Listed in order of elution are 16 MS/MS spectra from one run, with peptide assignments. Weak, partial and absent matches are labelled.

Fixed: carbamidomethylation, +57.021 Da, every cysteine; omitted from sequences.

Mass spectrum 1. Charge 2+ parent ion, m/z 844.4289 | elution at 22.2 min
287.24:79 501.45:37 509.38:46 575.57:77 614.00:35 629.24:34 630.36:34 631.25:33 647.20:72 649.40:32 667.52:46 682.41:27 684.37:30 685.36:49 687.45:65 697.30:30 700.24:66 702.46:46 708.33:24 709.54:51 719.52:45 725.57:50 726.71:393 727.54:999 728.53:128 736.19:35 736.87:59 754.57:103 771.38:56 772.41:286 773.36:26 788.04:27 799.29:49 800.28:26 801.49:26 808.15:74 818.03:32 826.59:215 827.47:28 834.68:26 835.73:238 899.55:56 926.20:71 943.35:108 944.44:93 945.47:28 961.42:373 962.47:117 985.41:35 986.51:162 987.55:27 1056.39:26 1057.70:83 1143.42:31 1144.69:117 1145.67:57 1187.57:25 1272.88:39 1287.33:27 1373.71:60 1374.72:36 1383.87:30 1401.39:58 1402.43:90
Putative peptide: NTVTQSASGDPEVDK[Label:13C(6)]K[Label:13C(6)] - secure
Bond coverage: 9 of 15
Order not shown by the fragments: N1-T2, T4-Q5, G9-D10, V13-K16
Interpreted peaks:
  501.45 y_4+
  630.36 y_5+
  684.37 b_7-H2O+
  685.36 b_7-NH3+
  687.45 y_13++
  702.46 b_7+
  709.54 y_6-H2O+
  727.54 y_6+
  728.53 y_6+ M+1
  736.87 y_14++
  771.38 b_8-H2O+
  772.41 b_8-NH3+
  773.36 b_8-NH3+ M+1
  835.73 prec-H2O++
  899.55 y_8+
  943.35 b_10-H2O+
  961.42 b_10+
  962.47 b_10+ M+1
  986.51 y_9+
  987.55 y_9+ M+1
  1057.70 y_10+
  1144.69 y_11+
  1145.67 y_11+ M+1
  1187.57 b_12+

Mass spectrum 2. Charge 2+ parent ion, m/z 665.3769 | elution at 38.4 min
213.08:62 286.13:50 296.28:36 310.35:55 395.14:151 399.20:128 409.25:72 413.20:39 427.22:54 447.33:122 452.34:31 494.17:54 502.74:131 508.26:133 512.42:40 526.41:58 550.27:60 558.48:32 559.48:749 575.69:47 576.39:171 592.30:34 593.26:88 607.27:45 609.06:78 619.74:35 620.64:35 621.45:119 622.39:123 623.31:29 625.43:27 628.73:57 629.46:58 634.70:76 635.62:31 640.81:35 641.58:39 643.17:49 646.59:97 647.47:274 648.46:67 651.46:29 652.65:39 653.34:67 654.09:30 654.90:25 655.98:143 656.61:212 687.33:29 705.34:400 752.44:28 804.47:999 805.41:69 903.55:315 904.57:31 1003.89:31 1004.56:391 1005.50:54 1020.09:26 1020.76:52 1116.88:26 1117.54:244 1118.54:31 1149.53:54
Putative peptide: IVITVVEEHER[Label:13C(6)] - secure
Bond coverage: 8 of 10
Order not shown by the fragments: I1-V2, E10-R11
Interpreted peaks:
  213.08 b_2+
  310.35 y_2+
  427.22 b_4+
  447.33 y_3+
  452.34 y_7++
  502.74 y_8++
  526.41 b_5+
  559.48 y_9++
  576.39 y_4+
  625.43 b_6+
  656.61 prec-H2O++
  687.33 y_5-H2O+
  705.34 y_5+
  804.47 y_6+
  805.41 y_6+ M+1
  903.55 y_7+
  904.57 y_7+ M+1
  1004.56 y_8+
  1005.50 y_8+ M+1
  1020.76 b_9+
  1117.54 y_9+
  1118.54 y_9+ M+1

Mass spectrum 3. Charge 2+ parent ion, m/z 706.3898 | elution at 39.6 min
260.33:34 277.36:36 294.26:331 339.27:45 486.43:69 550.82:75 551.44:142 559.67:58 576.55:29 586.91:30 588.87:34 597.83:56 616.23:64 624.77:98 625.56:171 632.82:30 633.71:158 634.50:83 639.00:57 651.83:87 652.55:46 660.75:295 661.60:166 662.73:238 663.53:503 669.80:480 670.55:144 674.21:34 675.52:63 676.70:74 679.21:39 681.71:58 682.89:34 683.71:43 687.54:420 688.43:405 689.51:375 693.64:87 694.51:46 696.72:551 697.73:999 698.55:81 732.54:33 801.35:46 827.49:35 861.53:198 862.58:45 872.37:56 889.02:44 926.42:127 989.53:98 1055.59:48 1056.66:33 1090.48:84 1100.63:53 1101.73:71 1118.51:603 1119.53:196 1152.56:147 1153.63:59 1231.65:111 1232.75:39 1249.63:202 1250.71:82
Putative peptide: R[Label:13C(6)]PPEVFEQEIR[Label:13C(6)] - secure
Bond coverage: 10 of 10
Order not shown by the fragments: none
Interpreted peaks:
  260.33 b_2+
  294.26 y_2+
  339.27 b_3-H2O+
  486.43 b_4+
  551.44 y_4+
  625.56 y_10++
  697.73 prec-H2O++
  732.54 b_6+
  827.49 y_6+
  861.53 b_7+
  862.58 b_7+ M+1
  926.42 y_7+
  989.53 b_8+
  1055.59 y_8+
  1056.66 y_8+ M+1
  1100.63 b_9-H2O+
  1118.51 b_9+
  1119.53 b_9+ M+1
  1152.56 y_9+
  1153.63 y_9+ M+1
  1231.65 b_10+
  1232.75 b_10+ M+1
  1249.63 y_10+
  1250.71 y_10+ M+1

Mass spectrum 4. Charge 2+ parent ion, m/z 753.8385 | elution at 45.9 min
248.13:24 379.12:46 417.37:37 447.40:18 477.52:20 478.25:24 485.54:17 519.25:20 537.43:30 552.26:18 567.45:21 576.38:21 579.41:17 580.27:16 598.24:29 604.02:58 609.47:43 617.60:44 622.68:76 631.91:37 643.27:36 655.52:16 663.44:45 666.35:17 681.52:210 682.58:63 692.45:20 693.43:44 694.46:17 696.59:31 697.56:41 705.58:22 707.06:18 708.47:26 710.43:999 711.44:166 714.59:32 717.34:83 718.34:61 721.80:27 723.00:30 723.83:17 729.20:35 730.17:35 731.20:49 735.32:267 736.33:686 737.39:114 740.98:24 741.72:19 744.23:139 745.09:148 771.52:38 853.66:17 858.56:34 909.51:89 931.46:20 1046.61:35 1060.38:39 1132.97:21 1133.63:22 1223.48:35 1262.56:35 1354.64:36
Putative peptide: LMESHGFEEYMK[Label:13C(6)] - probable
Bond coverage: 8 of 11
Order not shown by the fragments: L1-M2, G6-E8
Interpreted peaks:
  567.45 y_9++
  576.38 y_4+
  598.24 b_5+
  631.91 y_10++
  745.09 prec-H2O++
  909.51 y_7+
  931.46 b_8+
  1046.61 y_8+
  1060.38 b_9+
  1133.63 y_9+
  1223.48 b_10+
  1262.56 y_10+
  1354.64 b_11+

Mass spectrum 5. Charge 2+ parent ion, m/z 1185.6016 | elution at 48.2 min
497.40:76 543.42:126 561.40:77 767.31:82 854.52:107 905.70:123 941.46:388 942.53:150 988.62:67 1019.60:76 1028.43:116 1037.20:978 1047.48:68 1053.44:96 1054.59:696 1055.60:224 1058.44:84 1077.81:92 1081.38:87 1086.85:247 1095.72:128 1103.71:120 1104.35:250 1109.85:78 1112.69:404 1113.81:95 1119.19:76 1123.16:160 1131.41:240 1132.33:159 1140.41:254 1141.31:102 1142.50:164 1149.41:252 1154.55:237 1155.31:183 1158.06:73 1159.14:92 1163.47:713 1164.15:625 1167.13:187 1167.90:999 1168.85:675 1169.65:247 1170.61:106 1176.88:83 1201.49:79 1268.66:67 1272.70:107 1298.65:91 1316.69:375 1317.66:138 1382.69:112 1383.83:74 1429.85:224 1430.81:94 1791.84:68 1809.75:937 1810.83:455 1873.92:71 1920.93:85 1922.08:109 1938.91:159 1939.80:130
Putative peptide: TPVK[Label:13C(6)]EPNSENVDISSGGGVTGWK[Label:13C(6)] - secure
Bond coverage: 13 of 22
Order not shown by the fragments: T1-P2, P6-E9, G16-V19, T20-W22
Interpreted peaks:
  497.40 y_4+
  543.42 b_5-H2O+
  561.40 b_5+
  767.31 y_8+
  854.52 y_9+
  905.70 y_18++
  941.46 y_10+
  942.53 y_10+ M+1
  988.62 b_9+
  1037.20 y_20++
  1054.59 y_11+
  1055.60 y_11+ M+1
  1077.81 y_21-H2O++
  1086.85 y_21++
  1109.85 b_22++
  1169.65 y_12+
  1170.61 y_12+ M+1
  1176.88 prec-H2O++
  1201.49 b_11+
  1268.66 y_13+
  1298.65 b_12-H2O+
  1316.69 b_12+
  1317.66 b_12+ M+1
  1382.69 y_14+
  1383.83 y_14+ M+1
  1429.85 b_13+
  1430.81 b_13+ M+1
  1791.84 y_18-H2O+
  1809.75 y_18+
  1810.83 y_18+ M+1
  1873.92 b_19+
  1920.93 y_19-H2O+
  1922.08 y_19-H2O+ M+1
  1938.91 y_19+
  1939.80 y_19+ M+1

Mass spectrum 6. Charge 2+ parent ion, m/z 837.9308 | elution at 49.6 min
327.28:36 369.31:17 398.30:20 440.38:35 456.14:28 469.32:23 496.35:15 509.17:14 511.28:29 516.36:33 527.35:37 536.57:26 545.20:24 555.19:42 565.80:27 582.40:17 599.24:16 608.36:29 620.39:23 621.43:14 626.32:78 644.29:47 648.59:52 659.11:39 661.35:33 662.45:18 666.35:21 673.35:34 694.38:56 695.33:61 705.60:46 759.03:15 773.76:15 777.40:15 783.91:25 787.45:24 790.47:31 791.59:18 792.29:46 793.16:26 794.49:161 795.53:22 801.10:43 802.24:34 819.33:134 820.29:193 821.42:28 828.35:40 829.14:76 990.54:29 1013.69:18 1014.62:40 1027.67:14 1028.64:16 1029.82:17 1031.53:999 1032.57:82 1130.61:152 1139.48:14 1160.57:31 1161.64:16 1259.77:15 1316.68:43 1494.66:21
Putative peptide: ASEAGEVPFNHEILR[Label:13C(6)] - secure
Bond coverage: 8 of 14
Order not shown by the fragments: A1-E3, G5-E6, P8-F9, E12-L14
Interpreted peaks:
  516.36 y_8++
  545.20 b_6+
  565.80 y_9++
  626.32 b_7-H2O+
  644.29 b_7+
  673.35 y_5+
  694.38 y_12++
  787.45 y_6+
  1014.62 y_8-NH3+
  1031.53 y_8+
  1032.57 y_8+ M+1
  1130.61 y_9+
  1139.48 b_11+
  1316.68 y_11+
  1494.66 b_14+

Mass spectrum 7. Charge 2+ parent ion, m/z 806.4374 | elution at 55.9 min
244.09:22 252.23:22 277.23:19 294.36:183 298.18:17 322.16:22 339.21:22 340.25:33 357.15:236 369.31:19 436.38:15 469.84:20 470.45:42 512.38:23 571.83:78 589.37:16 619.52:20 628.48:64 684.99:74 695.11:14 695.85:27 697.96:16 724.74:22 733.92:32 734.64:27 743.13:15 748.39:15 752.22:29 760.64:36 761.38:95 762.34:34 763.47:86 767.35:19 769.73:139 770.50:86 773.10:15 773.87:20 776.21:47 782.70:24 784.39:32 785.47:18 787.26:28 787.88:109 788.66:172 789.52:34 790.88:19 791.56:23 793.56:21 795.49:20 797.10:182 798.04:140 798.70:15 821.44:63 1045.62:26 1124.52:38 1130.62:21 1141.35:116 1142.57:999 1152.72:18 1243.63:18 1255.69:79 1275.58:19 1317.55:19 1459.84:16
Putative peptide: NELLPSHPLELSEK[Label:13C(6)] - secure
Bond coverage: 7 of 13
Order not shown by the fragments: N1-E2, S6-H7, P8-E10, S12-K14
Interpreted peaks:
  244.09 b_2+
  339.21 b_3-H2O+
  340.25 b_3-NH3+
  357.15 b_3+
  571.83 y_10++
  628.48 y_11++
  684.99 y_12++
  763.47 a_7+
  791.56 b_7+
  797.10 prec-H2O++
  821.44 y_7+
  1045.62 y_9+
  1124.52 y_10-H2O+
  1130.62 b_10+
  1142.57 y_10+
  1243.63 b_11+
  1255.69 y_11+

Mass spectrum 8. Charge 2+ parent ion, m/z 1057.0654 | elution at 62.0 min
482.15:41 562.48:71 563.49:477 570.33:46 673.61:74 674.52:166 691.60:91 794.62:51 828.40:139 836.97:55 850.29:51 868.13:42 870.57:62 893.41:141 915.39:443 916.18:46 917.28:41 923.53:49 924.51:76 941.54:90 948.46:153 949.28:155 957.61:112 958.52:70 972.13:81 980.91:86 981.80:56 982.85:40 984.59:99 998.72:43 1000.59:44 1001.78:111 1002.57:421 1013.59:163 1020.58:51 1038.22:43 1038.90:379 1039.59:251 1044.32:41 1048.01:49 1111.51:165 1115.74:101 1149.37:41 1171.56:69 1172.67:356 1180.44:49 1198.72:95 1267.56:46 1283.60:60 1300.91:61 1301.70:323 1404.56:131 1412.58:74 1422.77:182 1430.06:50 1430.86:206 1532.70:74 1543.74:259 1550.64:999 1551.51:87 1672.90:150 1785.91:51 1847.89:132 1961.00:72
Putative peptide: AQQLELEEGLSSHQPSLIK[Label:13C(6)] - secure
Bond coverage: 15 of 18
Order not shown by the fragments: A1-Q2, P15-L17
Interpreted peaks:
  563.49 y_5+
  570.33 b_5+
  673.61 y_6-H2O+
  674.52 y_6-NH3+
  691.60 y_6+
  828.40 y_7+
  836.97 y_15++
  893.41 y_16++
  915.39 y_8+
  923.53 b_8-H2O+
  924.51 b_8-NH3+
  941.54 b_8+
  948.46 y_17-H2O++
  957.61 y_17++
  980.91 b_18++
  984.59 y_9-H2O+
  1002.57 y_9+
  1048.01 prec-H2O++
  1111.51 b_10+
  1115.74 y_10+
  1172.67 y_11+
  1180.44 b_11-H2O+
  1198.72 b_11+
  1267.56 b_12-H2O+
  1283.60 y_12-H2O+
  1301.70 y_12+
  1404.56 b_13-H2O+
  1422.77 b_13+
  1430.86 y_13+
  1532.70 b_14-H2O+
  1543.74 y_14+
  1550.64 b_14+
  1551.51 b_14+ M+1
  1672.90 y_15+
  1785.91 y_16+
  1847.89 b_17+
  1961.00 b_18+

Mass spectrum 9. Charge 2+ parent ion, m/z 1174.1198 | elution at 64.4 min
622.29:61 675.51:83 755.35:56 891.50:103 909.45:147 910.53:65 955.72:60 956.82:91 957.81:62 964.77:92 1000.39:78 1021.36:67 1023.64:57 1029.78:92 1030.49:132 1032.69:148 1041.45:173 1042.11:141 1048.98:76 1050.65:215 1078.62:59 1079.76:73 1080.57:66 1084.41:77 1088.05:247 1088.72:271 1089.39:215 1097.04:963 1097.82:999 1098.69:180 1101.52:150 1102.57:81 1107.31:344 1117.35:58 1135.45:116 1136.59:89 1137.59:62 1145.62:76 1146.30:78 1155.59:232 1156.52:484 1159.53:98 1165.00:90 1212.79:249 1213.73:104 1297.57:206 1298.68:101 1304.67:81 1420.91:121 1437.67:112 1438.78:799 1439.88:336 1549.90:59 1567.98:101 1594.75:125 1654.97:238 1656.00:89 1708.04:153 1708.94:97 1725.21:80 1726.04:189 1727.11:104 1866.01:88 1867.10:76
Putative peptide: GPPPSWASEPER[Label:13C(6)]PSILSASELK[Label:13C(6)] - secure
Bond coverage: 13 of 21
Order not shown by the fragments: P10-E11, P13-I15, L16-A18, S19-K22
Interpreted peaks:
  675.51 b_7-H2O+
  891.50 b_9-H2O+
  909.45 b_9+
  910.53 b_9+ M+1
  956.82 y_17++
  1000.39 y_18++
  1032.69 y_10-H2O+ or b_20-H2O++
  1048.98 y_19++
  1050.65 y_10+
  1097.04 y_20++
  1117.35 b_11-H2O+
  1135.45 b_11+
  1136.59 b_11+ M+1
  1145.62 y_21++
  1165.00 prec-H2O++
  1212.79 y_11+
  1213.73 y_11+ M+1
  1297.57 b_12+
  1298.68 b_12+ M+1
  1420.91 y_13-H2O+
  1438.78 y_13+
  1439.88 y_13+ M+1
  1549.90 y_14-H2O+
  1567.98 y_14+
  1594.75 b_15+
  1654.97 y_15+
  1656.00 y_15+ M+1
  1708.04 b_16+ or y_16-H2O+
  1726.04 y_16+
  1727.11 y_16+ M+1
  1866.01 b_18+
  1867.10 b_18+ M+1

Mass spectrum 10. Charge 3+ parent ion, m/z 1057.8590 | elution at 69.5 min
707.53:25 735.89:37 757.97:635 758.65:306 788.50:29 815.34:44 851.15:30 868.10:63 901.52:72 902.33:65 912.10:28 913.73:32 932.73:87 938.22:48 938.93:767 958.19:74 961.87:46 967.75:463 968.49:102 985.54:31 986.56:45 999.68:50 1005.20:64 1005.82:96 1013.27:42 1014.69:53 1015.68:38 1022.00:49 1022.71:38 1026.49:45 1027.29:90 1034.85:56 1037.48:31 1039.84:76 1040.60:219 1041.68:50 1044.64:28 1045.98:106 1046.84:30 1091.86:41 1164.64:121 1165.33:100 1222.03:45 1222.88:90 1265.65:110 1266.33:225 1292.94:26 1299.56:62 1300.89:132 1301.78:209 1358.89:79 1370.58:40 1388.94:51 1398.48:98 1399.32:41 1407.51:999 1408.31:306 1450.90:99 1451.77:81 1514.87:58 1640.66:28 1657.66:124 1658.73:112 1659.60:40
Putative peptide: ASLSPDASDFEHITADTPSR[Label:13C(6)]PLSATSNPFK[Label:13C(6)] - probable
Bond coverage: 11 of 29
Order not shown by the fragments: A1-L3, D6-A7, F10-E11, H12-I13, A15-D16, P18-K30
Interpreted peaks:
  707.53 y_13++
  757.97 y_14++
  851.15 y_16++
  901.52 y_17++
  938.93 y_26+++
  967.75 y_27+++
  1026.49 y_19++
  1164.64 y_21++
  1222.03 y_22++
  1265.65 y_23++
  1358.89 y_25++
  1370.58 b_13+
  1407.51 y_26++
  1450.90 y_27++
  1514.87 y_14+
  1657.66 b_16+
  1658.73 b_16+ M+1

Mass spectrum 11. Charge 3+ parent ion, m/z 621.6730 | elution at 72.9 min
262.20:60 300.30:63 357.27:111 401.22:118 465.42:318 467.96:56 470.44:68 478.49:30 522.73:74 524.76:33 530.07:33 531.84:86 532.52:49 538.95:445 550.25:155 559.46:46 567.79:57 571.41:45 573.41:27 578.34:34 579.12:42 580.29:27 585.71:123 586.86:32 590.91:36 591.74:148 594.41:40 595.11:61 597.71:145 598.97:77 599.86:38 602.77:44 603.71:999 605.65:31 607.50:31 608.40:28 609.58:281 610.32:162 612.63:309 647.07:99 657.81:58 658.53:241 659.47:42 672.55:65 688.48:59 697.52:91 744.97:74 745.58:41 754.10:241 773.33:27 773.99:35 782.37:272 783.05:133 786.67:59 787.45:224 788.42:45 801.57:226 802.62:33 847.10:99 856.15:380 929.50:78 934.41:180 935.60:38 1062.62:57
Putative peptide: VR[Label:13C(6)]PAELEQFESTIGFK[Label:13C(6)] - secure
Bond coverage: 12 of 15
Order not shown by the fragments: V1-R2, P3-E5
Interpreted peaks:
  262.20 b_2+
  300.30 y_2+
  357.27 y_3+
  401.22 b_7++
  465.42 b_8++
  467.96 y_8++
  470.44 y_4+
  531.84 y_9++
  538.95 b_9++
  559.46 b_5+
  571.41 y_5+
  603.71 b_10++
  647.07 b_11++
  658.53 y_6+
  659.47 y_6+ M+1
  672.55 b_6+
  697.52 b_12++
  754.10 b_13++
  782.37 b_14++
  787.45 y_7+
  788.42 y_7+ M+1
  801.57 b_7+ or y_14++
  847.10 b_15-H2O++
  856.15 b_15++
  929.50 b_8+
  934.41 y_8+
  935.60 y_8+ M+1
  1062.62 y_9+

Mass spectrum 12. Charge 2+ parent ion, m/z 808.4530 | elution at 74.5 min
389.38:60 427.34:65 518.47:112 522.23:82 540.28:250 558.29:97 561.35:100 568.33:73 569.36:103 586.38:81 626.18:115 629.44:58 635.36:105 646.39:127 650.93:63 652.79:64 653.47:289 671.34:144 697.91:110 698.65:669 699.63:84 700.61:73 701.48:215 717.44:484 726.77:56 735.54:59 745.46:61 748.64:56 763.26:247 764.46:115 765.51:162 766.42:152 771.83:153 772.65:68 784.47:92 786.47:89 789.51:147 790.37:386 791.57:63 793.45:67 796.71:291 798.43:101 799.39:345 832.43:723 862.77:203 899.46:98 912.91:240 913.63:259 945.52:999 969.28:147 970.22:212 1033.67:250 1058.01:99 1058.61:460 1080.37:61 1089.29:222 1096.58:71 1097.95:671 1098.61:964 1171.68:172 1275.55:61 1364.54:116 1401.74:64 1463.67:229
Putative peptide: TLTELILDAQEHVK[Label:13C(6)] - secure
Bond coverage: 11 of 13
Order not shown by the fragments: T1-L2, H12-V13
Interpreted peaks:
  389.38 y_3+
  427.34 b_4-H2O+
  540.28 b_5-H2O+
  558.29 b_5+
  586.38 y_10++
  629.44 y_5-NH3+
  646.39 y_5+
  650.93 y_11++
  653.47 b_6-H2O+
  671.34 b_6+
  701.48 y_12++
  717.44 y_6+
  784.47 b_7+
  799.39 prec-H2O++
  832.43 y_7+
  899.46 b_8+
  945.52 y_8+
  1058.61 y_9+
  1098.61 b_10+
  1171.68 y_10+
  1401.74 y_12+
  1463.67 b_13+

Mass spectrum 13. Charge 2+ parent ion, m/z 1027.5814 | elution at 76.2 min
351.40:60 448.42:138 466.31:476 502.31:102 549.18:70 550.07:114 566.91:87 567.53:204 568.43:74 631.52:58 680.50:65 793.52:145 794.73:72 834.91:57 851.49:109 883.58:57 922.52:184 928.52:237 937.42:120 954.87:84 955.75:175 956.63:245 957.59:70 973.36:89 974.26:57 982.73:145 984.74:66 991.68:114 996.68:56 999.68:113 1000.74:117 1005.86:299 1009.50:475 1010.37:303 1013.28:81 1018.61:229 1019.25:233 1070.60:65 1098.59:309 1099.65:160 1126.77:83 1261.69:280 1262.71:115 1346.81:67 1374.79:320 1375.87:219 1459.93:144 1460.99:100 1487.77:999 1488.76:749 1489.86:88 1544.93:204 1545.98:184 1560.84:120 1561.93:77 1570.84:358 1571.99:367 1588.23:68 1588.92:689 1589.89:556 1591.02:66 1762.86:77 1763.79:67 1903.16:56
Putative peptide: R[Label:13C(6)]EPLPSLEAVYLITPSEK[Label:13C(6)] - secure
Bond coverage: 9 of 17
Order not shown by the fragments: R1-E2, P3-L4, P5-E8, P15-K18
Interpreted peaks:
  466.31 y_4+
  502.31 b_4+
  549.18 y_5-H2O+
  550.07 b_10++
  631.52 b_11++
  680.50 y_6+
  793.52 y_7+
  928.52 b_8+
  956.63 y_8+
  957.59 y_8+ M+1
  999.68 b_9+
  1018.61 prec-H2O++
  1070.60 a_10+
  1098.59 b_10+
  1099.65 b_10+ M+1
  1126.77 y_10+
  1261.69 b_11+
  1262.71 b_11+ M+1
  1346.81 a_12+
  1374.79 b_12+
  1375.87 b_12+ M+1
  1487.77 b_13+
  1488.76 b_13+ M+1
  1570.84 b_14-H2O+
  1571.99 b_14-H2O+ M+1
  1588.92 b_14+
  1589.89 b_14+ M+1
  1762.86 y_16+
  1763.79 y_16+ M+1

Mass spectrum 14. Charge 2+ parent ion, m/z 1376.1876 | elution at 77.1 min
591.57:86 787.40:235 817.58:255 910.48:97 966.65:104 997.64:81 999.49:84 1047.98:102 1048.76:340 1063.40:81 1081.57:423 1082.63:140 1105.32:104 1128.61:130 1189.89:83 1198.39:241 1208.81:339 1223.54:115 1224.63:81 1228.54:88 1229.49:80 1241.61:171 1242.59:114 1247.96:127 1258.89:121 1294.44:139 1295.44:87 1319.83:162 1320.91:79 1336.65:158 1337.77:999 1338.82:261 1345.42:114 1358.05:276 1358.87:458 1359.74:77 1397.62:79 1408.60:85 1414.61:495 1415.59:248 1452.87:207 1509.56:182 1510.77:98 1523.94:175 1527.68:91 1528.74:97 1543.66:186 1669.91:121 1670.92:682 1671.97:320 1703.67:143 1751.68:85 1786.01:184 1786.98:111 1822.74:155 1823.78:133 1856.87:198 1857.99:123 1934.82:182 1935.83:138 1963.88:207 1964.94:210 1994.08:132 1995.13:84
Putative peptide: AWVWNTHADFADECPK[Label:13C(6)]PELLAIR[Label:13C(6)] - secure
Bond coverage: 14 of 22
Order not shown by the fragments: A1-W2, N5-T6, P15-K16, P17-E18, L19-R23
Interpreted peaks:
  591.57 y_5+
  817.58 y_7+
  966.65 b_8+
  997.64 y_17++
  1048.76 y_9+
  1081.57 b_9+
  1082.63 b_9+ M+1
  1105.32 y_19++
  1198.39 y_20++
  1208.81 y_10+
  1228.54 b_10+
  1229.49 b_10+ M+1
  1247.96 y_21++
  1319.83 y_11-H2O+
  1320.91 y_11-H2O+ M+1
  1337.77 y_11+
  1338.82 y_11+ M+1
  1397.62 b_12-NH3+
  1414.61 b_12+
  1415.59 b_12+ M+1
  1452.87 y_12+
  1523.94 y_13+
  1543.66 b_13+
  1670.92 y_14+
  1671.97 y_14+ M+1
  1703.67 b_14+
  1786.01 y_15+
  1786.98 y_15+ M+1
  1856.87 y_16+
  1857.99 y_16+ M+1
  1934.82 b_16+
  1935.83 b_16+ M+1
  1994.08 y_17+
  1995.13 y_17+ M+1

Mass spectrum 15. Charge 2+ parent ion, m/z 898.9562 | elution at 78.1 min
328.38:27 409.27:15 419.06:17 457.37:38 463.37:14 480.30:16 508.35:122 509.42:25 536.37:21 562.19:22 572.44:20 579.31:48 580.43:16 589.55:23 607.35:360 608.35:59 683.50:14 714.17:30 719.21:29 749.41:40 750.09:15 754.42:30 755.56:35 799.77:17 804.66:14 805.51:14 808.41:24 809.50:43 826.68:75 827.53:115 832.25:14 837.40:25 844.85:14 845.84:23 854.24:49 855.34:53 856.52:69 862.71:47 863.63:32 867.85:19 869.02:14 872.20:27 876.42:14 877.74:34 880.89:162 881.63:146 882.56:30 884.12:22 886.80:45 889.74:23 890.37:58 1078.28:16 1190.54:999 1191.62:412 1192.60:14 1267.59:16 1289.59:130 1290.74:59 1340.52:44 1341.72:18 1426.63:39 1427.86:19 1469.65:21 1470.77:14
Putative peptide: VAEAHVPNFIFDEFR[Label:13C(6)] - secure
Bond coverage: 8 of 14
Order not shown by the fragments: V1-E3, P7-I10, F14-R15
Interpreted peaks:
  328.38 y_2+
  457.37 y_3+
  508.35 b_5+
  509.42 b_5+ M+1
  572.44 y_4+
  579.31 a_6+
  607.35 b_6+
  608.35 b_6+ M+1
  719.21 y_5+
  749.41 y_12++
  1190.54 y_9+
  1191.62 y_9+ M+1
  1289.59 y_10+
  1290.74 y_10+ M+1
  1340.52 b_12+
  1341.72 b_12+ M+1
  1426.63 y_11+
  1469.65 b_13+
  1470.77 b_13+ M+1

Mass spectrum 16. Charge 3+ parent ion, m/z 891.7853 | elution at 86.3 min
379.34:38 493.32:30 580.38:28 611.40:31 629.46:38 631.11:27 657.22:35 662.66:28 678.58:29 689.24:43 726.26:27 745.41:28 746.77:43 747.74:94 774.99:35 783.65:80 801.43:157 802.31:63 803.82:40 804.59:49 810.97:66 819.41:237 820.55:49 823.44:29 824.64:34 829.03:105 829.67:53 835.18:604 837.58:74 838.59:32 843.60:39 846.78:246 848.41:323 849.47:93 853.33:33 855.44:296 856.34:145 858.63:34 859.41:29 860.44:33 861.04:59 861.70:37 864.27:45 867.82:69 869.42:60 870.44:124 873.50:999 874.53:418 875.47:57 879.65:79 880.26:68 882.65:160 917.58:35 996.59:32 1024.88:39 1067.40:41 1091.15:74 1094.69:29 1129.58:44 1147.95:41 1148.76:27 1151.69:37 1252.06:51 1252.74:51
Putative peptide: VAPEEVSEVIFGHVLTAGCGQNPTR[Label:13C(6)] - favoured
Interpreted peaks:
  493.32 y_4+
  747.74 b_14++
  810.97 y_15++
  823.44 b_8-H2O+
  835.18 y_23+++
  1067.40 y_10+
  1091.15 b_21++

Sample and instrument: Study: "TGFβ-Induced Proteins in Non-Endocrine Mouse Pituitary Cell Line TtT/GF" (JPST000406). The sample comes from Mus musculus. Sample conditions: strain: TtT/GF; material: cultured cells; silac mix: vehicle (light) and SB431542 TGFβ receptor I inhibitor (heavy); fraction: fraction 5. The digesting enzyme was trypsin. Mass spectrometer: LTQ Orbitrap. Expect fragment mass errors of up to 0.5 m/z.